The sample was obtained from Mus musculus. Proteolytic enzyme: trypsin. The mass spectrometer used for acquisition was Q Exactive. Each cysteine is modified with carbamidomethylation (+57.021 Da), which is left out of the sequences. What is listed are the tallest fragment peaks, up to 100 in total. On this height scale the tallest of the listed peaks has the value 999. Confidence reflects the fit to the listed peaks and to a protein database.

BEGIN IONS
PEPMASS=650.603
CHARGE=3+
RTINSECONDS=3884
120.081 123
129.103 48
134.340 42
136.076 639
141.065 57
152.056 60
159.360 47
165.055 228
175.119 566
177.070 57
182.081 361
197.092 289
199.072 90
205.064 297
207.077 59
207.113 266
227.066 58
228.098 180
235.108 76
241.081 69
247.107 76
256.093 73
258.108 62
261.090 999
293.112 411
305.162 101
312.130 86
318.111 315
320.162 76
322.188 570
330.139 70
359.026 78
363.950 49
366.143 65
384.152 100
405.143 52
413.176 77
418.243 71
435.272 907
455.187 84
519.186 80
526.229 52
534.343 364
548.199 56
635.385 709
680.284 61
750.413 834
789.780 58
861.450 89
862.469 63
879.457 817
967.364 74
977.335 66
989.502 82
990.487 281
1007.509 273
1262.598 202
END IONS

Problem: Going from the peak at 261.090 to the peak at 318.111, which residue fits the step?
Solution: Taking the difference yields 57.021, in agreement with glycine (G), residue mass 57.021.

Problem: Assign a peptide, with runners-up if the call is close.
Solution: (ac)-AM(ox)GSGGAGS(ph)EQEDTVLFR
Probability: 98%
Lower-ranked matches: none close

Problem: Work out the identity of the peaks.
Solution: 175.119 [y(1)] | 322.188 [y(2)] | 435.272 [y(3)] | 534.343 [y(4)] | 635.385 [y(5)] | 750.413 [y(6)] | 879.457 [y(7)] | 1007.509 [y(8)] | 261.090 [b(2)] | 318.111 [b(3)] | 405.143 [b(4)] | 519.186 [b(6)] | 305.162 [y(2)-NH3] | 418.243 [y(3)-NH3] | 861.450 [y(7)-H2O] | 989.502 [y(8)-H2O] | 990.487 [y(8)-NH3] | 1262.598 [y(11)-H3PO4] | 197.092 [b(2)-CH4SO] | 455.187 [b(6)-CH4SO] | 526.229 [b(7)-CH4SO] | 177.070 [M(ox)G-CO internal] | 205.064 [M(ox)G internal] | 258.108 [EQ internal] | 120.081 [F immonium]

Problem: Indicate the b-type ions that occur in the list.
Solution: b2, b3, b4 and b6.

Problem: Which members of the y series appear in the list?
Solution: y1, y2, y3, y4, y5, y6, y7 and y8.